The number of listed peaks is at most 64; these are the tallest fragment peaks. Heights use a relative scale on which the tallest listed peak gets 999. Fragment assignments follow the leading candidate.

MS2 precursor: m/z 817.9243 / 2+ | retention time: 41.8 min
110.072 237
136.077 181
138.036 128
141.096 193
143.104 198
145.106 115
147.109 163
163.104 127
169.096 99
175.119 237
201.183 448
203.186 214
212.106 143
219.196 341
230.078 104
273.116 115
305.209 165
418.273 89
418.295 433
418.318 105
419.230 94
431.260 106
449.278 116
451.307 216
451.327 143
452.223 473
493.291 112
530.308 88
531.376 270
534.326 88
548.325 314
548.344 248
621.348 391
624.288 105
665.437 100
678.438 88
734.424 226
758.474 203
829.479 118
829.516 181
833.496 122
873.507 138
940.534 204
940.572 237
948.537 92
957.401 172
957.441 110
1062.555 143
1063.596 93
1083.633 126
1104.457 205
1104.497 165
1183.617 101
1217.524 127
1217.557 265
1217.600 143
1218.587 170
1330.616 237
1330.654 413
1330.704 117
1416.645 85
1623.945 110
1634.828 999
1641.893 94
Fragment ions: 452.223 -> y3, 418.295 -> b1, 531.376 -> b2, 1217.557 -> y10, 175.119 -> y1, 1104.457 -> y9, 136.077 -> imm Y, 957.401 -> y8, 305.209 -> intact tag, 1183.617 -> b8, 678.438 -> b3
Interpretation: [+304.2054]-LLFGFEGDNYR
Assignment confidence: very strong, 99%
Mods: an iTRAQ 8-plex tag on the N-terminus | Precursor error: -4.1 ppm | Share of listed intensity explained: 21% | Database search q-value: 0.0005 | Protein: NADH:ubiquinone oxidoreductase intermediate-associated protein 30 domain-containing protein (Ahy_B10g106561, A0A444XBU1) | Protein's organism: Arachis hypogaea | Order taken from the database: G4-D8, N9-Y10

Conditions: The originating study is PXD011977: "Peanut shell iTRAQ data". organism=Arachis hypogaea. Recorded for this sample: run type: fraction series; material: shell; extract: high-pH reversed-phase peptide fraction; itraq channels: mixed treatment conditions. Cleaved with trypsin. Spectra were acquired on TripleTOF 5600.